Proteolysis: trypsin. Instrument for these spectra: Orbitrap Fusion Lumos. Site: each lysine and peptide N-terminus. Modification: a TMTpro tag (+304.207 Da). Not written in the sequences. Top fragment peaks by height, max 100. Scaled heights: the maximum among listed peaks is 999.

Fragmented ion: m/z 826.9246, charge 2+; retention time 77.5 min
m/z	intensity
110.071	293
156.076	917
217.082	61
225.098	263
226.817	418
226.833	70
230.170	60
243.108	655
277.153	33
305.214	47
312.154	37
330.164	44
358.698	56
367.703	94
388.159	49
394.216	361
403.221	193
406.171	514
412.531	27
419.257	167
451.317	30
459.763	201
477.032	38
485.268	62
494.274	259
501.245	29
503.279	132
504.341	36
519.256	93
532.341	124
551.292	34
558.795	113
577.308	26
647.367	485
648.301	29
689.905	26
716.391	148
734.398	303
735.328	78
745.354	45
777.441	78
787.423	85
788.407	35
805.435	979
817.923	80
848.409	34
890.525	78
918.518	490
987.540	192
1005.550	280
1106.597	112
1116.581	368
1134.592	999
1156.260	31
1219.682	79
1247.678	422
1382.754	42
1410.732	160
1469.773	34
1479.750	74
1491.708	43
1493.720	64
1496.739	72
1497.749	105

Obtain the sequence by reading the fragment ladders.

Given a precursor m/z of 826.9246 and a charge of 2+, the neutral mass equals 1651.835 Da.

Take water plus a proton (19.018) as the start and read the y series from the C-terminus:
y1 156.076: +137.058 = H
y2 243.108: +87.032 = S
y3 406.171: +163.063 = Y
y4 519.256: +113.085 = L/I
y5 648.301: +129.045 = E
y6 735.328: +87.027 = S
y7 848.409: +113.081 = L/I
Step from the last y ion to MH+: 804.43 = a gap that this step does not resolve

Reading from the N-terminal end, the b series starts at a proton (1.007):
b1 419.257: +418.250 = N with the terminal +304.21
b2 532.341: +113.084 = L/I
b3 647.367: +115.026 = D
b4 734.398: +87.031 = S
b5 805.435: +71.037 = A
b6 918.518: +113.083 = L/I
b7 1005.550: +87.032 = S
b8 1134.592: +129.042 = E
b9 1247.678: +113.086 = L/I
b10 1410.732: +163.054 = Y
Gap from the last b ion to MH+ - H2O: 224.10 = a mass that would fit H + S

For the matched peptide, NLDSALSEIYSH, the calculated mass is 1651.838 Da. The masses do not tell L from I, so that choice is not read from the ladders.

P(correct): 99%
Identified fragments: y1 = 156.076 | y2 = 243.108 | y3 = 406.171 | y4 = 519.256 | y5 = 648.301 | y6 = 735.328 | y7 = 848.409 | b1 = 419.257 | b2 = 532.341 | b3 = 647.367 | b4 = 734.398 | b5 = 805.435 | b6 = 918.518 | b7 = 1005.550 | b8 = 1134.592 | b9 = 1247.678 | b10 = 1410.732 | y2-H2O = 225.098 | y3-H2O = 388.159 | y4-H2O = 501.245 | b4-H2O = 716.391 | b5-H2O = 787.423 | b5-NH3 = 788.407 | b7-H2O = 987.540 | b8-H2O = 1116.581 | b11-H2O = 1479.750 | a2 = 504.341 | a5 = 777.441 | a6 = 890.525 | a8 = 1106.597 | a9 = 1219.682 | a10 = 1382.754 | precursor-H2O++ = 817.923 | internal SE = 217.082 | internal IY = 277.153 | internal LSE-H2O = 312.154 | internal LSE = 330.164 | imm(H) = 110.071 | cleaved tag = 305.214